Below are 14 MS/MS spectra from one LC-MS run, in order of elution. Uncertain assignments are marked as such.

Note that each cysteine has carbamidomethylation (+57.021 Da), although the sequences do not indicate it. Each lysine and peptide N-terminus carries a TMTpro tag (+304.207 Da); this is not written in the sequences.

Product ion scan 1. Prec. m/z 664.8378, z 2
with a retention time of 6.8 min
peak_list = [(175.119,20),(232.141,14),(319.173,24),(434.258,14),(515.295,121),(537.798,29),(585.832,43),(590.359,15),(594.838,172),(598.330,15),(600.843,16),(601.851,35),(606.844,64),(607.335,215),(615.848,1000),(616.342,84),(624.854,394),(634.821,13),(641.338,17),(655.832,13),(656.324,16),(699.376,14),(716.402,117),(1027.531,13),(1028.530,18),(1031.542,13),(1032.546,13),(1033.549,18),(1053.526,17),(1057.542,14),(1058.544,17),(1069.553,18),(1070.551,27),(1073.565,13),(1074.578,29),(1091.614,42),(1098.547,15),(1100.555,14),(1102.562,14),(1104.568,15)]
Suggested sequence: ERGS[+79.9663]PVSGR (firm)
PTMs: phosphorylation on S4
Precursor mass error: +3.0 ppm
Share of listed intensity explained: 49%
Protein's organism: Mus musculus
Measured neutral mass: 1327.661 Da
Peak annotations:
615.848 → precursor-H3PO4++
515.295 → y5
716.402 → b4-H3PO4
319.173 → y3
175.119 → y1
641.338 → y7-H3PO4
656.324 → precursor-NH3++
590.359 → b2
434.258 → b1
232.141 → y2
655.832 → precursor-H2O++

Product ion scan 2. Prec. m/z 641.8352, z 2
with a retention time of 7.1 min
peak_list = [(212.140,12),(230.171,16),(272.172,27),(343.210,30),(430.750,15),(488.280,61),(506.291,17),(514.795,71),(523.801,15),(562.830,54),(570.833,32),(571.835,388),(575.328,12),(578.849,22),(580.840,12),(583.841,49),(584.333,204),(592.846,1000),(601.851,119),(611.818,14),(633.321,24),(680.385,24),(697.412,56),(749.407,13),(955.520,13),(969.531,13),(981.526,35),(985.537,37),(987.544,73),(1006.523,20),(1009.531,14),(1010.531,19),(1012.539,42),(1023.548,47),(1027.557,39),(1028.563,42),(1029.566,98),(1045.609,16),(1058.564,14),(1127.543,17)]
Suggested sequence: GGS[+79.9663]PTRAPR (good)
PTMs: phosphorylation on S3
Precursor mass error: +3.4 ppm
Share of listed intensity explained: 43%
Protein's organism: Mus musculus
Measured neutral mass: 1281.656 Da
Peak annotations:
592.846 → precursor-H3PO4++
488.280 → b3-H3PO4
697.412 → y6
343.210 → y3
272.172 → y2
633.321 → precursor-NH3++
680.385 → y6-NH3

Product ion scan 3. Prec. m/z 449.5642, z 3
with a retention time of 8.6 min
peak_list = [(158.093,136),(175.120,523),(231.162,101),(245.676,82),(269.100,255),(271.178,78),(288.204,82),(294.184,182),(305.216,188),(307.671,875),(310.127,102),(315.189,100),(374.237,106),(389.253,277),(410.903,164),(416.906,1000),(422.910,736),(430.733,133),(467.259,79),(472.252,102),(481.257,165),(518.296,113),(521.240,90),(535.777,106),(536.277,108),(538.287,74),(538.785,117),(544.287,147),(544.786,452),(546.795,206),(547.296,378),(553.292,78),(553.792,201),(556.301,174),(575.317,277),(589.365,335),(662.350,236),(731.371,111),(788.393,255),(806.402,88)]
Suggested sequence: RGS[+79.9663]SGETLR (firm)
PTMs: phosphorylation on S3
Precursor mass error: +2.4 ppm
Share of listed intensity explained: 44%
Protein's organism: Mus musculus
Measured neutral mass: 1345.671 Da
Peak annotations:
416.906 → precursor-H3PO4+++
175.120 → y1
389.253 → y3
575.317 → y5
788.393 → y8-H3PO4
662.350 → y6
305.216 → cleaved tag
294.184 → b3-H3PO4++
481.257 → b7-H3PO4++
158.093 → y1-NH3
430.733 → b6-H3PO4++
518.296 → y4
731.371 → y7-H3PO4
231.162 → b1++
521.240 → b7-H2O++
288.204 → y2
271.178 → y2-NH3

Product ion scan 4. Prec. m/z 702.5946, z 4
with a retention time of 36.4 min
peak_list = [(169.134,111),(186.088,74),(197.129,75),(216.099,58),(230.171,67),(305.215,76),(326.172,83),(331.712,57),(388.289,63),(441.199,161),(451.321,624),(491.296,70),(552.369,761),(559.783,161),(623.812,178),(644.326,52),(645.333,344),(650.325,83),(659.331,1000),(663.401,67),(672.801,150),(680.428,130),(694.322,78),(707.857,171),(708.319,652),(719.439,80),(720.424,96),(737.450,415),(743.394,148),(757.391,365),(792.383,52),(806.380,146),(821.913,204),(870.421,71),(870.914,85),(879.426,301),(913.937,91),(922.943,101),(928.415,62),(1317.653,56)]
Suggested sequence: WAS[+79.9663]SREDAGAPVEDSQGQTK (tentative); or WASS[+79.9663]REDAGAPVEDSQGQTK (tentative)
The doubt is over which residue is modified.
Protein's organism: Mus musculus
Measured neutral mass: 2806.349 Da
Peak annotations under the best match:
659.331 → b10-H3PO4++
552.369 → y2
708.319 → b10++
451.321 → y1
737.450 → y4
757.391 → b12-H3PO4++
879.426 → b14-H3PO4++
821.913 → b13-H3PO4++
623.812 → b9-H3PO4++
707.857 → b11-H3PO4++
559.783 → b7-H3PO4++
441.199 → int(PVED)
672.801 → b9++
806.380 → b12++
680.428 → y3
169.134 → int(PV-CO)
922.943 → b15-H3PO4++
720.424 → y4-NH3
326.172 → int(PVE)
719.439 → y4-H2O
305.215 → cleaved tag
197.129 → int(PV)
186.088 → int(QG)
491.296 → b1
663.401 → y3-NH3
928.415 → b14++
216.099 → int(SQ)
331.712 → y3-H2O++
1317.653 → b10-H3PO4

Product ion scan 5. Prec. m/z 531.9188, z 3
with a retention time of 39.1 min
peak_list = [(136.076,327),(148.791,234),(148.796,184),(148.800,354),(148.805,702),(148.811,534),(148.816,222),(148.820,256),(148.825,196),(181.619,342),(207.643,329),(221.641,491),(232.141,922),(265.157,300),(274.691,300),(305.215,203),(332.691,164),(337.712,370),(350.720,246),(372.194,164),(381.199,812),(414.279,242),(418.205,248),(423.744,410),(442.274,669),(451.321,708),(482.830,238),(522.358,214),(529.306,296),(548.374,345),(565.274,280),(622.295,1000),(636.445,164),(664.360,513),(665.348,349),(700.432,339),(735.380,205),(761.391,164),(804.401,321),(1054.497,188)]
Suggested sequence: HSYS[+79.9663]LGFADGR (firm)
PTMs: phosphorylation on S4
Precursor mass error: +2.3 ppm
Share of listed intensity explained: 46%
Protein's organism: Mus musculus
Measured neutral mass: 1592.735 Da
Peak annotations:
622.295 → y6
232.141 → y2
381.199 → b4-H3PO4++
442.274 → b1
221.641 → b1++
136.076 → Imm-Y
804.401 → y8-H3PO4
265.157 → b2++
529.306 → b2
565.274 → y5
418.205 → y4
414.279 → a1
735.380 → y7
305.215 → cleaved tag
1054.497 → y10-H3PO4
761.391 → b4-H3PO4

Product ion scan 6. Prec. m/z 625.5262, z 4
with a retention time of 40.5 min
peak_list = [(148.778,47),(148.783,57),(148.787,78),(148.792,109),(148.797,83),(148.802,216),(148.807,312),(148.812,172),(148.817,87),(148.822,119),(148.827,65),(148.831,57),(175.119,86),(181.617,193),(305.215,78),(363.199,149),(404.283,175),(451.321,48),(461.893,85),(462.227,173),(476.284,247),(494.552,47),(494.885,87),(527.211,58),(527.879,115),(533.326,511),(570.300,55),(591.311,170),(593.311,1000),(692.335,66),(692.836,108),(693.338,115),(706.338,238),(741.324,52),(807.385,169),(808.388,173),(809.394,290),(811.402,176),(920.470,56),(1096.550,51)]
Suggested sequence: VEPPHS[+79.9663]S[+79.9663]HEDLTDDLSTR (firm)
PTMs: phosphorylation on S6 and phosphorylation on S7
Precursor mass error: +2.7 ppm
Share of listed intensity explained: 35%
Protein's organism: Mus musculus
Measured neutral mass: 2498.076 Da
Peak annotations:
533.326 → b2
476.284 → y4
706.338 → y6
404.283 → b1
808.388 → y7 M+1
591.311 → y5
807.385 → y7
363.199 → y3
175.119 → y1
305.215 → cleaved tag
527.211 → b10+++
920.470 → y8
741.324 → b10-H3PO4++

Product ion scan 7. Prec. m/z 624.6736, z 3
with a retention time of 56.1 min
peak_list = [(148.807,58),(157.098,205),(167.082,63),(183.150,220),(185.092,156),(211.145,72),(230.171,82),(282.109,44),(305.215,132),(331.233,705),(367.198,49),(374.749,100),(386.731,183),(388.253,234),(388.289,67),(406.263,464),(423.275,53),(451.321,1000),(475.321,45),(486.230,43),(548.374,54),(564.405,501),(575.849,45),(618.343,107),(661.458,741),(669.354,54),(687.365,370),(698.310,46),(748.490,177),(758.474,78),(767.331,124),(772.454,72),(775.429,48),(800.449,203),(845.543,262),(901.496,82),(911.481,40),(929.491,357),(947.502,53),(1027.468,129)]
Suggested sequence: T[+79.9663]PDSLEPSPLK (tentative); or TPDS[+79.9663]LEPSPLK (tentative)
The doubt is over which residue is modified.
Protein's organism: Mus musculus
Measured neutral mass: 1870.999 Da
Peak annotations under the best match:
451.321 → y1
661.458 → y3
331.233 → y3++
564.405 → y2
687.365 → b4-H3PO4
929.491 → b6-H3PO4
845.543 → y5
183.150 → int(PL-CO)
157.098 → int(PS-CO)
800.449 → b5-H3PO4
748.490 → y4
185.092 → int(PS)
305.215 → cleaved tag
1027.468 → b6
767.331 → b4-H2O
374.749 → y4++
211.145 → int(PL)
167.082 → int(PS-H2O)
423.275 → y5++
698.310 → b3
486.230 → b1

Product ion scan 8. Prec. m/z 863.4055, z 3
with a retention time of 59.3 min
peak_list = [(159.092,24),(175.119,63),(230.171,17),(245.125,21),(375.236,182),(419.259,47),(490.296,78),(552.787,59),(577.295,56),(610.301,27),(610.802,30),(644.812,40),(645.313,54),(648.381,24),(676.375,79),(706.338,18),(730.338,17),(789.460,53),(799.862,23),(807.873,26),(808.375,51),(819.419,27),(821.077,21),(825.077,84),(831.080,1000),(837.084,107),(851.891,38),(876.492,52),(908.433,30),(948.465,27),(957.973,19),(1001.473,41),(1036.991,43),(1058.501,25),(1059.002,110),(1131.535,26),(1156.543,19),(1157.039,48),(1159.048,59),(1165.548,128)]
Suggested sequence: NAWLSPNDS[+79.9663]DRELESDLSR (firm)
PTMs: phosphorylation on S9
Precursor mass error: +2.7 ppm
Share of listed intensity explained: 35%
Protein's organism: Mus musculus
Measured neutral mass: 2587.195 Da
Peak annotations:
375.236 → y3
676.375 → b3
490.296 → b2
175.119 → y1
552.787 → y9++
577.295 → y5
645.313 → y11-H3PO4++ M+1
789.460 → b4
876.492 → b5
419.259 → b1
644.812 → y11-H3PO4++
610.802 → y10++ M+1
819.419 → y7
948.465 → y8
610.301 → y10++
807.873 → y14-H3PO4++
1058.501 → b16-H3PO4++
648.381 → a3
159.092 → Imm-W
245.125 → y2-NH3
706.338 → y6

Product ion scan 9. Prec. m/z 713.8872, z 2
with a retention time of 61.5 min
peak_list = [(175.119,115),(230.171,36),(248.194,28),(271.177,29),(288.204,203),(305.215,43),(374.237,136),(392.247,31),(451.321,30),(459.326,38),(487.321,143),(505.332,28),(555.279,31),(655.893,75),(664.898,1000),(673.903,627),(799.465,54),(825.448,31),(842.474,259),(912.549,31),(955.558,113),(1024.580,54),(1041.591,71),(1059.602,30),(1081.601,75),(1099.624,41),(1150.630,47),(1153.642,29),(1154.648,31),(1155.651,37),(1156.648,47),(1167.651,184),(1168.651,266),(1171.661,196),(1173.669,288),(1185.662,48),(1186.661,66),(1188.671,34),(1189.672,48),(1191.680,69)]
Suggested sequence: S[+79.9663]LPGSALELR (firm)
PTMs: phosphorylation on S1
Precursor mass error: +3.2 ppm
Share of listed intensity explained: 45%
Protein's organism: Mus musculus
Measured neutral mass: 1425.760 Da
Peak annotations:
664.898 → precursor-H3PO4++
842.474 → y8
288.204 → y2
487.321 → b2-H3PO4
175.119 → y1
955.558 → y9
1041.591 → b8-H3PO4
799.465 → b6-H3PO4
305.215 → cleaved tag
825.448 → y8-NH3
555.279 → int(PGSALE)
912.549 → b7-H3PO4
271.177 → y2-NH3

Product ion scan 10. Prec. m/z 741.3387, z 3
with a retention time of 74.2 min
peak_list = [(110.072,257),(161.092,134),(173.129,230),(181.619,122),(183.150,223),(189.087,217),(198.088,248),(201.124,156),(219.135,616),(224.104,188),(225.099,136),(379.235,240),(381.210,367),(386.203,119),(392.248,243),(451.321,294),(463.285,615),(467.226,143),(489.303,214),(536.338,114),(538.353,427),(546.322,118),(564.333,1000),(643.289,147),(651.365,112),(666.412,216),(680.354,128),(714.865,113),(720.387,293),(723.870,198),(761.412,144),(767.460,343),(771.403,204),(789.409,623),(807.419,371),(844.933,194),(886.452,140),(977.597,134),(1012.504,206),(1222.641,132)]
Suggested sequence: SATSSS[+79.9663]PGS[+79.9663]PIHSLETSL (speculative); or SATSS[+79.9663]SPGS[+79.9663]PIHSLETSL (speculative); or SATSSS[+79.9663]PGSPIHS[+79.9663]LETSL (speculative); or SATSS[+79.9663]SPGSPIHS[+79.9663]LETSL (speculative)
The doubt is over which residue is modified.
Measured neutral mass: 2220.994 Da
Peak annotations under the best match:
564.333 → b3
219.135 → y2
463.285 → b2
807.419 → b6-H3PO4
720.387 → b5-H2O
110.072 → Imm-H
392.248 → b1
201.124 → y2-H2O
467.226 → int(HSLE)
546.322 → b3-H2O
536.338 → a3
651.365 → b4

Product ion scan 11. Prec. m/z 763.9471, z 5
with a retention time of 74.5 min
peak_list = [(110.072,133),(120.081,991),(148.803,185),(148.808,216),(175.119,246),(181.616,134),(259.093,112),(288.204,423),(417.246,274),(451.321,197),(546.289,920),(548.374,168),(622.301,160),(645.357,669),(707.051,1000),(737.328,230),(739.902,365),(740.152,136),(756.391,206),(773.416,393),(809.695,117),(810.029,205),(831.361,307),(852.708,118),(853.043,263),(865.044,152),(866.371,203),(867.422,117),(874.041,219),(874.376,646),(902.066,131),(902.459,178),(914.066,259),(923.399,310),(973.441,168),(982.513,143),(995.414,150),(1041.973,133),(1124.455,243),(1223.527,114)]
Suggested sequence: DSDDEEEVVHVDRDHFM[+15.9949]DEFFEQVEEIR (firm)
PTMs: oxidation on M17
Precursor mass error: +3.3 ppm
Share of listed intensity explained: 57%
Protein's organism: Mus musculus
Measured neutral mass: 3814.699 Da
Peak annotations:
120.081 → Imm-F
546.289 → y4
645.357 → y5
874.376 → b19+++ M+1
288.204 → y2
773.416 → y6
417.246 → y3
175.119 → y1
1124.455 → b7
737.328 → b4
874.041 → b19+++
756.391 → y6-NH3
866.371 → b5
902.459 → y7
622.301 → b3
995.414 → b6
110.072 → Imm-H
1223.527 → b8
259.093 → int(EE)

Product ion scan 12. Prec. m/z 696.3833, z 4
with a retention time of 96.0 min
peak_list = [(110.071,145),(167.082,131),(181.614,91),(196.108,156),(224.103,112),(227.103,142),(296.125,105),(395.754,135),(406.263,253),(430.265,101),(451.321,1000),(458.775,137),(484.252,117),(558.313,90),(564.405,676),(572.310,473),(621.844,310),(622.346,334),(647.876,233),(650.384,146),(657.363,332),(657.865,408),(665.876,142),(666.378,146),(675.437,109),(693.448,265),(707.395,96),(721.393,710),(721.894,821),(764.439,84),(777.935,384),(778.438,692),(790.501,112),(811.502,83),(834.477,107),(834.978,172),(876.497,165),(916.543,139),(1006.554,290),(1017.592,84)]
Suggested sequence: TPFQVEHVAQLLTGS[+79.9663]PELK (firm)
PTMs: phosphorylation on S15
Precursor mass error: +2.8 ppm
Share of listed intensity explained: 83%
Protein's organism: Mus musculus
Measured neutral mass: 2781.504 Da
Peak annotations:
451.321 → y1
721.894 → b10++ M+1
721.393 → b10++
778.438 → b4
564.405 → y2
572.310 → b7++
657.865 → b9++ M+1
777.935 → b11++
622.346 → b8++ M+1
657.363 → b9++
621.844 → b8++
1006.554 → b6
693.448 → y3
406.263 → b1
834.978 → b12++ M+1
650.384 → b3
110.071 → Imm-H
227.103 → int(PE)
916.543 → y6-H3PO4
458.775 → y6-H3PO4++
395.754 → y4++
790.501 → y4
675.437 → y3-H2O
834.477 → b12++
430.265 → y5-H3PO4++
1017.592 → y7-H3PO4

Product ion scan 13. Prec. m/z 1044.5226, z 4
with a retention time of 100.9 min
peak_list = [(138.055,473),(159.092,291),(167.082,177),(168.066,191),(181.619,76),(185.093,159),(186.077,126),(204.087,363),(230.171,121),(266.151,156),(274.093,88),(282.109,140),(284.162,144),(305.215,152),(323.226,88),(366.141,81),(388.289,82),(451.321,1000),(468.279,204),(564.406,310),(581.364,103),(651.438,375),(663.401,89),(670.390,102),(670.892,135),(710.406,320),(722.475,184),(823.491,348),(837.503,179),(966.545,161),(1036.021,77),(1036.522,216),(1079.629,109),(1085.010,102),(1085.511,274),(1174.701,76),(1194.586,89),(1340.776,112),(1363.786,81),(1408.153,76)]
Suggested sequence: YLELPPRPS[+79.9663]PESSESDWETLDPSVLEDASLK (good)
PTMs: phosphorylation on S9
Precursor mass error: +1.9 ppm
Share of listed intensity explained: 63%
Protein's organism: Mus musculus
Measured neutral mass: 4174.061 Da
Peak annotations:
451.321 → y1
651.438 → y3
823.491 → b4
710.406 → b3
564.406 → y2
159.092 → Imm-W
468.279 → b1
722.475 → y4
837.503 → y5
167.082 → int(PS-H2O)
966.545 → y6
185.093 → int(PS)
266.151 → int(PSV-H2O)
305.215 → cleaved tag
284.162 → int(PSV)
670.892 → b9-H3PO4++ M+1
1079.629 → y7
581.364 → b2
1085.010 → b16++
670.390 → b9-H3PO4++
1036.021 → b16-H3PO4++

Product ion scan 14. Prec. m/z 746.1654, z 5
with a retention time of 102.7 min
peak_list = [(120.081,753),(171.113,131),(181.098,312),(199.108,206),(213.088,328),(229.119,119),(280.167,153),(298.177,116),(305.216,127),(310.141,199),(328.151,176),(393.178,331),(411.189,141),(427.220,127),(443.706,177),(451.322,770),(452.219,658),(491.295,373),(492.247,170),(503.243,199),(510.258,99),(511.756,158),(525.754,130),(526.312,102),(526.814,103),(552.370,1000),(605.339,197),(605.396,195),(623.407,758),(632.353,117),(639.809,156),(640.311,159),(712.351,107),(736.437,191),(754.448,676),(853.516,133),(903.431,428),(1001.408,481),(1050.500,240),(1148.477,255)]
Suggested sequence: WNS[+79.9663]NDFIDAFASPTEVEGVPDPTVMATK (good)
PTMs: phosphorylation on S3
Precursor mass error: +2.3 ppm
Share of listed intensity explained: 80%
Protein's organism: Mus musculus
Measured neutral mass: 3725.791 Da
Peak annotations:
552.370 → y2
451.322 → y1
623.407 → y3
120.081 → Imm-F
754.448 → y4
1001.408 → b5
903.431 → b5-H3PO4
491.295 → b1
213.088 → int(PD)
181.098 → int(PT-H2O)
1148.477 → b6
1050.500 → b6-H3PO4
199.108 → int(PT)
310.141 → int(PDP)
605.339 → b2
605.396 → y3-H2O
736.437 → y4-H2O
328.151 → int(PTE)
280.167 → int(PTV-H2O)
411.189 → int(PDPT)
853.516 → y5
171.113 → int(PT-CO)
305.216 → cleaved tag
427.220 → int(PTEV)
229.119 → int(ID)
632.353 → y9++
298.177 → int(PTV)
526.814 → y7++ M+1
526.312 → y7++
510.258 → int(PDPTV)

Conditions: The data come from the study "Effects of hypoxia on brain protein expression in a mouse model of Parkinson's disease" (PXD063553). Sampled organism(s): Mus musculus. The study tests whether chronic continuous hypoxia (11% oxygen) prevents neurodegeneration in a mouse Parkinson's disease model made by intrastriatal injection of alpha-synuclein preformed fibrils, with alpha-synuclein monomer as the control. Substantia nigra proteomes and phosphoproteomes from four groups (monomer or fibril injection, each under normoxia or hypoxia) were quantified by TMTpro multiplexing. Sample conditions: strain: C57BL/6J; material: substantia nigra; extract: phosphopeptide enrichment (Fe-NTA); method: TMTpro multiplex, Orbitrap LC-MS/MS; mixed conditions: alpha-synuclein monomer or preformed fibril injection, normoxia (21% oxygen) or hypoxia (11% oxygen). Protease used: trypsin. Which fragmentation method? HCD.